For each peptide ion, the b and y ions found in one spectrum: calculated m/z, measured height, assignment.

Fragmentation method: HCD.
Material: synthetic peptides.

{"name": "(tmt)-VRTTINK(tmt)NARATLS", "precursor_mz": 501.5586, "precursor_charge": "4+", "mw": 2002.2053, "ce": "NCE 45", "mass": [106.050, 219.134, 243.174, 293.697, 329.239, 344.221, 400.763, 424.612, 457.785, 462.626, 486.305, 538.339, 545.333, 595.700, 602.354, 618.357, 658.896, 693.435, 709.420, 728.954, 732.400, 759.944, 914.562], "rel": [46, 32, 60, 10, 54, 24, 20, 46, 32, 82, 90, 14, 24, 18, 100, 26, 32, 16, 20, 8, 30, 20, 10], "label": ["y1", "y2", "b2²⁺", "b3²⁺", "b1", "b4²⁺", "b5²⁺", "b7³⁺", "b6²⁺", "b8³⁺", "b9³⁺", "b10³⁺", "y8²⁺", "b12³⁺", "y9²⁺", "y6", "y10²⁺", "b8²⁺", "y11²⁺", "b9²⁺", "y7", "y12²⁺", "b6"]}

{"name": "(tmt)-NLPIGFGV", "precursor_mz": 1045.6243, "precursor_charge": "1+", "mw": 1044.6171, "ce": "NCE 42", "mass": [175.108, 344.213, 457.297, 554.350, 667.434, 724.456], "rel": [2, 100, 26, 5, 2, 1], "label": ["y2", "b1", "b2", "b3", "b4", "b5"]}

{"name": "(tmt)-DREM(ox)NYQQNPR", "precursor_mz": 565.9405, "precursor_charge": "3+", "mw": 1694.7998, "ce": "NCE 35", "mass": [175.119, 251.153, 272.172, 315.674, 345.197, 386.215, 514.273, 527.745, 591.774, 642.332, 655.803, 676.312, 712.825, 805.395, 919.438], "rel": [50, 33, 83, 17, 33, 50, 100, 17, 50, 100, 50, 17, 67, 50, 33], "label": ["y1", "b2²⁺", "y2", "b3²⁺", "b1", "y3", "y4", "b6²⁺", "b7²⁺", "y5", "b8²⁺", "y10²⁺", "b9²⁺", "y6", "y7"]}

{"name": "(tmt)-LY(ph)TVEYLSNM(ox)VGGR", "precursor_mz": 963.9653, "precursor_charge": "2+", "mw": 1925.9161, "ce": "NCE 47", "mass": [175.119, 232.140, 289.162, 343.254, 388.230, 586.284, 687.332, 786.400, 915.443, 1078.506, 1191.590], "rel": [65, 18, 41, 100, 41, 56, 48, 40, 76, 25, 4], "label": ["y1", "y2", "y3", "b1", "y4", "b2", "b3", "b4", "b5", "b6", "b7"]}

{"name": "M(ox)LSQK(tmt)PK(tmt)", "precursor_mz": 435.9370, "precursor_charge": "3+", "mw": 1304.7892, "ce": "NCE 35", "mass": [237.168, 261.127, 376.276, 415.797, 473.328, 479.826, 523.342, 579.884], "rel": [8, 18, 45, 26, 100, 26, 90, 20], "label": ["y2²⁺", "b2", "y1", "y3²⁺", "y2", "y4²⁺", "y5²⁺", "y6²⁺"]}

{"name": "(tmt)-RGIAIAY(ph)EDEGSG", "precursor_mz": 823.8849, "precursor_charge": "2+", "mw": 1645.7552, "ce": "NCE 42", "mass": [163.071, 220.093, 386.271, 406.271, 443.293, 527.786, 556.377, 592.307, 627.414, 649.821, 714.342, 740.498, 742.853, 811.535, 1054.565, 1183.607, 1298.634], "rel": [26, 5, 19, 100, 11, 40, 19, 23, 44, 74, 7, 27, 3, 26, 6, 2, 9], "label": ["y2", "y3", "b1", "b6²⁺", "b2", "b7²⁺", "b3", "b8²⁺", "b4", "b9²⁺", "b10²⁺", "b5", "b11²⁺", "b6", "b7", "b8", "b9"]}

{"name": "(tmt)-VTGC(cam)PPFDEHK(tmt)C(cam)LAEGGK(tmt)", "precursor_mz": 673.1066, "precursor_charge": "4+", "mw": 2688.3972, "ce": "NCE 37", "mass": [217.152, 329.239, 376.276, 430.286, 433.297, 486.615, 487.308, 490.319, 529.629, 567.971, 576.304, 619.361, 629.648, 647.338, 649.345, 660.889, 667.343, 681.696, 685.324, 690.398, 691.022, 729.419, 734.036, 735.040, 744.391, 793.940, 803.482, 851.453, 924.988, 963.513, 973.514, 988.512, 1022.040, 1103.539, 1232.582], "rel": [2, 13, 9, 10, 10, 7, 22, 46, 3, 2, 14, 56, 24, 100, 15, 34, 11, 26, 6, 37, 7, 17, 4, 2, 1, 12, 7, 16, 9, 9, 15, 2, 5, 8, 5], "label": ["y2²⁺", "b1", "y1", "b2", "y2", "y9³⁺", "b3", "y3", "y10³⁺", "y11³⁺", "b11³⁺", "y4", "b12³⁺", "b4", "y13³⁺", "y8²⁺", "b13³⁺", "y14³⁺", "b10²⁺", "y5", "b14³⁺", "y9²⁺", "b15³⁺", "y15³⁺", "b5", "y10²⁺", "y6", "y11²⁺", "y12²⁺", "y7", "y13²⁺", "b7", "y14²⁺", "b8", "b9"]}

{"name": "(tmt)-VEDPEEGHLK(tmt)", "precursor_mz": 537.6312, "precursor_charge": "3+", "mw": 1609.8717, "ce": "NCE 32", "mass": [313.713, 329.239, 342.224, 376.276, 406.745, 458.281, 471.266, 489.360, 519.793, 561.767, 573.308, 577.306, 618.309, 626.419, 641.827, 670.361, 683.440, 799.404, 812.483, 928.446, 941.525, 985.468, 1038.578], "rel": [28, 4, 19, 49, 15, 5, 2, 63, 82, 21, 100, 1, 5, 9, 2, 4, 14, 19, 6, 14, 1, 27, 1], "label": ["y3²⁺", "b1", "y4²⁺", "y1", "y5²⁺", "b2", "y6²⁺", "y2", "y7²⁺", "b8²⁺", "b3", "y8²⁺", "b9²⁺", "y3", "y9²⁺", "b4", "y4", "b5", "y5", "b6", "y6", "b7", "y7"]}

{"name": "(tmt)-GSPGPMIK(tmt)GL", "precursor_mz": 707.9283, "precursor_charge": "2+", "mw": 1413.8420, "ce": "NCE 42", "mass": [287.192, 374.224, 444.283, 471.276, 521.320, 528.298, 546.381, 613.870, 625.351, 642.381, 659.465, 756.391, 790.506, 869.475, 887.559, 944.580, 1041.633, 1128.665], "rel": [56, 100, 5, 3, 6, 37, 71, 17, 5, 7, 29, 49, 8, 21, 27, 17, 46, 7], "label": ["b1", "b2", "y6²⁺", "b3", "y8²⁺", "b4", "y3", "b8²⁺", "b5", "b9²⁺", "y4", "b6", "y5", "b7", "y6", "y7", "y8", "y9"]}

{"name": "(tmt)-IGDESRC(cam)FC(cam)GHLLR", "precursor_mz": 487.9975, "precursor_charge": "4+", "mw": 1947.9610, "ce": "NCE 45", "mass": [175.119, 269.677, 288.203, 298.187, 343.254, 400.276, 401.287, 444.243, 515.303, 524.258, 538.346, 595.367, 597.792, 644.345, 653.319, 677.808, 706.318, 717.840, 731.377, 755.398, 803.864, 902.466, 1062.497], "rel": [100, 14, 38, 2, 24, 21, 64, 24, 72, 14, 14, 21, 5, 19, 3, 5, 3, 2, 7, 12, 3, 5, 3], "label": ["y1", "y4²⁺", "y2", "y5²⁺", "b1", "b2", "y3", "b6²⁺", "b3", "b7²⁺", "y4", "y5", "b8²⁺", "b4", "y10²⁺", "b9²⁺", "b10²⁺", "y11²⁺", "b5", "y6", "y13²⁺", "y7", "y8"]}

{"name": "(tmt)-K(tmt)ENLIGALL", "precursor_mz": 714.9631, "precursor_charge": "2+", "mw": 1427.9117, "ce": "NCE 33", "mass": [245.186, 472.302, 528.845, 557.355, 587.428, 592.874, 649.416, 830.514, 943.598, 1056.682, 1113.703, 1184.740], "rel": [6, 22, 38, 38, 1, 100, 54, 1, 2, 2, 1, 2], "label": ["y2", "b4²⁺", "b5²⁺", "b6²⁺", "b1", "b7²⁺", "b8²⁺", "b3", "b4", "b5", "b6", "b7"]}

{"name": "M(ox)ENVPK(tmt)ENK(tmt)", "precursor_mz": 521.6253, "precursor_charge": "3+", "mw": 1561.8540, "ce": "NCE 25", "mass": [277.085, 376.276, 391.128, 488.813, 490.197, 490.319, 537.340, 586.874, 619.361, 643.895, 708.417], "rel": [9, 3, 7, 3, 16, 2, 100, 9, 2, 17, 2], "label": ["b2", "y1", "b3", "y4²⁺", "b4", "y2", "y5²⁺", "y6²⁺", "y3", "y7²⁺", "y8²⁺"]}

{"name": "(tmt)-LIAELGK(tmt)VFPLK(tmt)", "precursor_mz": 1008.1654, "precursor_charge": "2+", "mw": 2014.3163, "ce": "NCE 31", "mass": [343.254, 376.276, 456.338, 527.375, 586.413, 623.918, 656.418, 680.460, 715.463, 733.481, 769.502, 820.531, 832.549, 1183.781, 1246.829, 1282.850, 1429.918, 1559.993, 1640.055, 1673.077], "rel": [29, 72, 44, 20, 100, 11, 31, 18, 27, 56, 32, 20, 20, 37, 47, 55, 51, 17, 18, 12], "label": ["b1", "y1", "b2", "b3", "y3", "y7²⁺", "b4", "y8²⁺", "b9²⁺", "y4", "b5", "b11²⁺", "y5", "b7", "y7", "b8", "b9", "y10", "b11", "y11"]}